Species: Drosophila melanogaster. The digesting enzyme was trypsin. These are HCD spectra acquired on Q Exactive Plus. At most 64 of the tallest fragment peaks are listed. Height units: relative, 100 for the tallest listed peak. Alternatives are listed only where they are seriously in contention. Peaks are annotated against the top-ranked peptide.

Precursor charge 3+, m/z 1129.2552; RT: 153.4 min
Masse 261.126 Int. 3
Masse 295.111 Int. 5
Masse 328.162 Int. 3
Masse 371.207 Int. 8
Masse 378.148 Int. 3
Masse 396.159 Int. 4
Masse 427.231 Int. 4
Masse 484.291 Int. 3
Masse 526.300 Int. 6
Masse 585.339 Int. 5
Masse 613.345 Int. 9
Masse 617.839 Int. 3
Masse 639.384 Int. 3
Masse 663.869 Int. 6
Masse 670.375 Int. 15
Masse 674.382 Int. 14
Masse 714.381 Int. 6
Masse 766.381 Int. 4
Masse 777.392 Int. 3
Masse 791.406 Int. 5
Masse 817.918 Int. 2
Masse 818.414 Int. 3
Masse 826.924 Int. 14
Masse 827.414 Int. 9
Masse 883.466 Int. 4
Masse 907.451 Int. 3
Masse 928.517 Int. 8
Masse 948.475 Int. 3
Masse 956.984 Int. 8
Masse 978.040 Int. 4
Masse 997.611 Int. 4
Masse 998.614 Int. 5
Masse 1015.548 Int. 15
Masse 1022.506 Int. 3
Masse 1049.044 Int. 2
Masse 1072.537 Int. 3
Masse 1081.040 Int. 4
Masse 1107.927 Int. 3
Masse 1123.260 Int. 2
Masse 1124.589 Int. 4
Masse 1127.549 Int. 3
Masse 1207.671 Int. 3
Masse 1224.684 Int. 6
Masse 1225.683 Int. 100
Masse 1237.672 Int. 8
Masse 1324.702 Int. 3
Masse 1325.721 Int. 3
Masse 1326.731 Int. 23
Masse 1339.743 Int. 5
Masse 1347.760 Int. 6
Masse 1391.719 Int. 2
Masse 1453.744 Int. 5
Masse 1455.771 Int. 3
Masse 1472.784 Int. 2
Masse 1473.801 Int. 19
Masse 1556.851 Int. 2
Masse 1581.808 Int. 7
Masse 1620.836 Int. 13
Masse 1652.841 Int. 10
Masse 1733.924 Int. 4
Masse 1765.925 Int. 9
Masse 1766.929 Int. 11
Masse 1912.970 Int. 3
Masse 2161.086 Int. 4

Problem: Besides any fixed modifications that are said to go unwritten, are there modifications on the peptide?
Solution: Yes, specifically oxidation on M17 and a heavy SILAC label on R29.

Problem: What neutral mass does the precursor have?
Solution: With 1.00728 as the proton mass, (m/z − 1.00728) × 3 = 3384.744 Da.

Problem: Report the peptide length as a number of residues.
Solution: A total of 29 residues.

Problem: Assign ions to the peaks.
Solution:
1225.683 → y10
1326.731 → y11
1473.801 → y12
1015.548 → y8
826.924 → b15++
1620.836 → y13
1766.929 → b16 isotope
1652.841 → b15
613.345 → y10++
1765.925 → b16
1237.672 → b11
371.207 → y2
928.517 → y7
956.984 → b17++
1581.808 → b14
663.869 → y11++
714.381 → y5
526.300 → b5
1453.744 → b13
585.339 → y4
791.406 → b14++
295.111 → internal M[Oxidation]F
396.159 → internal M[Oxidation]FT
1081.040 → b19++
883.466 → b16++
1733.924 → y14
1124.589 → b10
2161.086 → b19
427.231 → b4
1107.927 → precursor-CH4SO+++
818.414 → b15-NH3++
484.291 → y3
1324.702 → b12
948.475 → b17-NH3++
328.162 → internal VNN
1207.671 → y10-H2O
378.148 → internal M[Oxidation]FT-H2O
1912.970 → b17
639.384 → b6
1072.537 → b19-NH3++
261.126 → internal LM[Oxidation]
1123.260 → precursor-H2O+++
817.918 → b15-H2O++

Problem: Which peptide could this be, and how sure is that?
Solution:
- VVNNVLGYHQLSEQALM[Oxidation]FTPLSTLETIWR[Label:13C(6)15N(4)] (99%)

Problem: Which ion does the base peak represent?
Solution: That peak, m/z 1225.683, is y10: the last 10 residues (PLSTLETIWR), charge 1+.